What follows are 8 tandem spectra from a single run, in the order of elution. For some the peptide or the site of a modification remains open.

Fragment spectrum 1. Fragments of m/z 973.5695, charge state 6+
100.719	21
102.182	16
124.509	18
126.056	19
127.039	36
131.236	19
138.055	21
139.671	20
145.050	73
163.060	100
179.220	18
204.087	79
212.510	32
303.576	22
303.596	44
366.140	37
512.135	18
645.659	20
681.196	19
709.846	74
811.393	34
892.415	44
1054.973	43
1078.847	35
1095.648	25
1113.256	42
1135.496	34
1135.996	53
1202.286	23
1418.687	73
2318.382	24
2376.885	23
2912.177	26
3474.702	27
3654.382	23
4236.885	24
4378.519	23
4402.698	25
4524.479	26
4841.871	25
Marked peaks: nothing assigned
What it could be: unidentified

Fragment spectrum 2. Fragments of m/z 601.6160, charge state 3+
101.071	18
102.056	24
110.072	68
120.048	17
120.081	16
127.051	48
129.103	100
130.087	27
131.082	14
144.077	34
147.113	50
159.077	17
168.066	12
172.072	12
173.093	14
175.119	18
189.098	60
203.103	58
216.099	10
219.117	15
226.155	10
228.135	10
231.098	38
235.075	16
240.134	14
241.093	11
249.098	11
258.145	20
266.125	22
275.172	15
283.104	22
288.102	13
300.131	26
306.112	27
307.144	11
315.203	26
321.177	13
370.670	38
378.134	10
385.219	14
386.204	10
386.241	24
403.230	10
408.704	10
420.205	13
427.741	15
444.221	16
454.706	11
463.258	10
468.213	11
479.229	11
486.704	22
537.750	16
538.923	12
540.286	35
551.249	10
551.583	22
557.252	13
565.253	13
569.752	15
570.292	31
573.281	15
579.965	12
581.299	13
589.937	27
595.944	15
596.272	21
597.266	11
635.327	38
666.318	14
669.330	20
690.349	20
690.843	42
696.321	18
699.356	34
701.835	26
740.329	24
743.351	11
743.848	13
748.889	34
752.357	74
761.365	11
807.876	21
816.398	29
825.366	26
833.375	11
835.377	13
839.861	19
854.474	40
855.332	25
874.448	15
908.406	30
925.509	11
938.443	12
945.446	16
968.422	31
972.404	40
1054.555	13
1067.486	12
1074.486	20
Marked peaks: nothing assigned
What it could be: unassigned
Some peaks fit a peptide that may have been co-isolated: ASM(ox)VQSQEAPKQDAPAK (3+, m/z 601.30): y1 147.113, b2 159.077, b3 306.112, y3 315.203, y4 386.241, y8 854.474, y9 925.509, y10 1054.555

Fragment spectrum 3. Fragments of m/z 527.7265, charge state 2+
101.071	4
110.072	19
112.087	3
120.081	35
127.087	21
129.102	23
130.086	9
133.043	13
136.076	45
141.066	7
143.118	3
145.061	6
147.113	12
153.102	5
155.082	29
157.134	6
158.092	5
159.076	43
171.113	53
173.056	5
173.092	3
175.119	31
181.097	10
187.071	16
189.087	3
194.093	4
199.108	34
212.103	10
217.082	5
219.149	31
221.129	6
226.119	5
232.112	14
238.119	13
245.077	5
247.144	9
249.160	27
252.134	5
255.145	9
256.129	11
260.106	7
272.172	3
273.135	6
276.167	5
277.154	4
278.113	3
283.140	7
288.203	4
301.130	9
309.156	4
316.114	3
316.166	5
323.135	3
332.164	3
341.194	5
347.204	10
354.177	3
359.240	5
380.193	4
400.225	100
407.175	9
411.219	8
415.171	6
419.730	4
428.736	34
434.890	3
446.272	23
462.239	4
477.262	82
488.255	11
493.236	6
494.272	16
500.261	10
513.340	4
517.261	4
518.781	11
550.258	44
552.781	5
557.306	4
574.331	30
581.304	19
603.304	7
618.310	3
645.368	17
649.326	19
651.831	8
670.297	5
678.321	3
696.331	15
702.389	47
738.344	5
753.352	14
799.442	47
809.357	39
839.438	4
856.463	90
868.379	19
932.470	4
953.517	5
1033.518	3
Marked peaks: nothing assigned
What it could be: unknown
Some peaks fit a peptide that may have been co-isolated: TPGPGAQSALR (2+, m/z 527.79): y1 175.119, b2 199.108, b3 256.129, y2 288.203, y3 359.240, y4 446.272, y5 574.331, y6 645.368, b8 696.331, y7 702.389, y8 799.442, y9 856.463, y10 953.517

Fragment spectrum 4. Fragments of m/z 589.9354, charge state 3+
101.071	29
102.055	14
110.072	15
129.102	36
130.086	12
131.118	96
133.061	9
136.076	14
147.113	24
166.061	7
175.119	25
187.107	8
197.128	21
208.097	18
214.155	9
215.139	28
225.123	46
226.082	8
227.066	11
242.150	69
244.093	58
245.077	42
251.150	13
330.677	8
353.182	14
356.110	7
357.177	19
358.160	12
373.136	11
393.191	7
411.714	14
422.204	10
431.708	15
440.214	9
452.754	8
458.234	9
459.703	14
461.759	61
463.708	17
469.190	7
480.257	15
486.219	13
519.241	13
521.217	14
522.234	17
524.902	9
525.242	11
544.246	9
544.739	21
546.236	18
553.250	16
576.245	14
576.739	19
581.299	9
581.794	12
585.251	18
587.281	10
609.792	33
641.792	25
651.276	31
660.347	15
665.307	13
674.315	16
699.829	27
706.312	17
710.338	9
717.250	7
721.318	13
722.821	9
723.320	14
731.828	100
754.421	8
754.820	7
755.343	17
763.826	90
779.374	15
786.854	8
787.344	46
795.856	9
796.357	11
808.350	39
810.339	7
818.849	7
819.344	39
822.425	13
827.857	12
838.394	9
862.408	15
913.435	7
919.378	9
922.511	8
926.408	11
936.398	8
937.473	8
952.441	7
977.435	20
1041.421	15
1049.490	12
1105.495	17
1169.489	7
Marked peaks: nothing assigned
What it could be: not identified

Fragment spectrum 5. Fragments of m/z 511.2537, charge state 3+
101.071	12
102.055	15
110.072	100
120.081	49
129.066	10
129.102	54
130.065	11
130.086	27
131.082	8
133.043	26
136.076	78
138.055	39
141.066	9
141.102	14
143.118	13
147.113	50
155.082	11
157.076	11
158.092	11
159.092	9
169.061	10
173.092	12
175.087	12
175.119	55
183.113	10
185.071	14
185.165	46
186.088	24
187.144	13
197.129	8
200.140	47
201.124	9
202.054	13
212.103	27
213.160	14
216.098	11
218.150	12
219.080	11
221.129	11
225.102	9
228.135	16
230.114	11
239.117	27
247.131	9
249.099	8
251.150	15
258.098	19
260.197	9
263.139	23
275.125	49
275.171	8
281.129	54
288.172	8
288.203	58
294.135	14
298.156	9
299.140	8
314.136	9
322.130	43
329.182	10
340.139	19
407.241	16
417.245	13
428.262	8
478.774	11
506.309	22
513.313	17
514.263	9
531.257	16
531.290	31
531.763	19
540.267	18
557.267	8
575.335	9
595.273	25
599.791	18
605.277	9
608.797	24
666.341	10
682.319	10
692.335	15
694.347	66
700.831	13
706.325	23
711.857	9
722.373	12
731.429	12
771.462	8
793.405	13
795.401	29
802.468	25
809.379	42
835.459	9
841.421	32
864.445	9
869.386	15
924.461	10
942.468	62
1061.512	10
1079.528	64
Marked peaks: nothing assigned
What it could be: no peptide assigned

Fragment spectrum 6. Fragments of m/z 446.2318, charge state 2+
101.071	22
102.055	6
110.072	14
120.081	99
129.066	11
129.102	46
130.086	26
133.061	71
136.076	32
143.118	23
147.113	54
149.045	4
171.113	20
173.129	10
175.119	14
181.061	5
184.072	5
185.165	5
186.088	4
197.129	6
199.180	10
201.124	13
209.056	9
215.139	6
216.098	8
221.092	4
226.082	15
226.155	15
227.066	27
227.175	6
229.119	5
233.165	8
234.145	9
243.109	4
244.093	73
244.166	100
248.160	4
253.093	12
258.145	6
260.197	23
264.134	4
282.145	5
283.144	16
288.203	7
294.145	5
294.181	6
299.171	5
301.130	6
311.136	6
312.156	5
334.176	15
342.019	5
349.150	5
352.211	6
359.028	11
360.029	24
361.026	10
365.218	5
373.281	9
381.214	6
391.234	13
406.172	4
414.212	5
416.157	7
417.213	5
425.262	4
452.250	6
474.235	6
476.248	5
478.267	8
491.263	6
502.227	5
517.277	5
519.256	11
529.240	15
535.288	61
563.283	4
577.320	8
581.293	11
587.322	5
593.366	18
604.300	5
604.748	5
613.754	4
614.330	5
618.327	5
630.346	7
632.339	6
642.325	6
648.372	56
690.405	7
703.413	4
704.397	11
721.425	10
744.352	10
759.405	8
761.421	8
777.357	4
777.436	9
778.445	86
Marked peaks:
101.071: immonium Q
120.081: immonium F
129.102: y1-H2O
130.086: y1-NH3
147.113: y1
216.098: a2
226.082: b2-H2O
226.155: y2-H2O
227.066: b2-NH3
244.093: b2
244.166: y2
258.145: int. LGS
391.234: y3
478.267: y4
517.277: y5-H2O
535.288: y5
648.372: y6
759.405: y7-NH3
What it could be:
- DQLGSFPK, very high, 99%
Formula: C40H62N10O13
Calculated mass: 890.4498 Da
Precursor error: -0.8 ppm
Protein's organism: Mus musculus
Probably mixed in: IGQGYLIK (2+, m/z 446.27): b2 171.113, y2 260.197, b3 299.171, y3 373.281, b5 519.256, y5 593.366, b6 632.339, y6 721.425, y7 778.445

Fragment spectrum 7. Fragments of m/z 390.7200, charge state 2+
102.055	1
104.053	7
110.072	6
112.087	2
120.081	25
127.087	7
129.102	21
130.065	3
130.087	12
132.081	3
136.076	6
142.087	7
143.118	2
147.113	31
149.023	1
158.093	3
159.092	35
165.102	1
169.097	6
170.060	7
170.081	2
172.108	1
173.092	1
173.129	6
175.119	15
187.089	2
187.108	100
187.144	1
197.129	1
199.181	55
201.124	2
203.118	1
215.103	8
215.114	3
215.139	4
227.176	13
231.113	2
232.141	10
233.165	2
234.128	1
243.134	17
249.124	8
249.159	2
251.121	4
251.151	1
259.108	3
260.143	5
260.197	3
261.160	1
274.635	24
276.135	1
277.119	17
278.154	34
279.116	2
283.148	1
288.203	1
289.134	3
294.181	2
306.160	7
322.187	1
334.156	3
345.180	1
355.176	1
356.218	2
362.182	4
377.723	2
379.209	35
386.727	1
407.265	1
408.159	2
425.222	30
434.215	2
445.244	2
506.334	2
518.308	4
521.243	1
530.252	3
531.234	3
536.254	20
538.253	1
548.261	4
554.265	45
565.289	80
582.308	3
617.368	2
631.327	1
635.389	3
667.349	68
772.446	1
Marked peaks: nothing assigned
What it could be: unassigned

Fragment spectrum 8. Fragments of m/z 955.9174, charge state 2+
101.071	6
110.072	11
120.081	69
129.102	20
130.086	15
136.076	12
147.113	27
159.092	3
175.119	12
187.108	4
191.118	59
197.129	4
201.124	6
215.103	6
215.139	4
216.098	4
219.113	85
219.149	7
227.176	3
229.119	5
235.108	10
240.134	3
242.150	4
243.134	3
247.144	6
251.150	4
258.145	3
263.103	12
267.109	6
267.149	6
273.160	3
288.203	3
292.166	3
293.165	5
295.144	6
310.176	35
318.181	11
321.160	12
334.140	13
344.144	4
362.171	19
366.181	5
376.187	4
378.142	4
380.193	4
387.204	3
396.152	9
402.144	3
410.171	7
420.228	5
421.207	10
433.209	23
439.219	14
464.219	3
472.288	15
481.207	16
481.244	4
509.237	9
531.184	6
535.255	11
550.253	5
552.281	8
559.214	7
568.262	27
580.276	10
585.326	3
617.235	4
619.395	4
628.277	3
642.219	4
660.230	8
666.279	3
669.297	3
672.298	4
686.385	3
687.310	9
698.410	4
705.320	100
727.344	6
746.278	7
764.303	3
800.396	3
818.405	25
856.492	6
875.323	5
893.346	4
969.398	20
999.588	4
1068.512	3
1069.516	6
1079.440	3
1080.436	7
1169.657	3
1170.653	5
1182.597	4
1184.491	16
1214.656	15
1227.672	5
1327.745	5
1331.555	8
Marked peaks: nothing assigned
What it could be: no peptide assigned

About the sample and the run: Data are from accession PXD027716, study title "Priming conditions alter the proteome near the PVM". The sample was prepared from Mus musculus. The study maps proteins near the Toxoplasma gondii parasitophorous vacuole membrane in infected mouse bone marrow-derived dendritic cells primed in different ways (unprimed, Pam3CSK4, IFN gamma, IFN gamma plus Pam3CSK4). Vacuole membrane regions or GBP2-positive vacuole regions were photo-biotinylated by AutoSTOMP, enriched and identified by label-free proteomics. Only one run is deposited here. Conditions of this sample: strain: T. gondii ME49 expressing GFP and luciferase; material: bone marrow-derived dendritic cells; treatment: Toxoplasma gondii infection; time: 2 h post-infection. Digestion protease: trypsin. MS2 spectra: HCD, acquired on Q Exactive HF.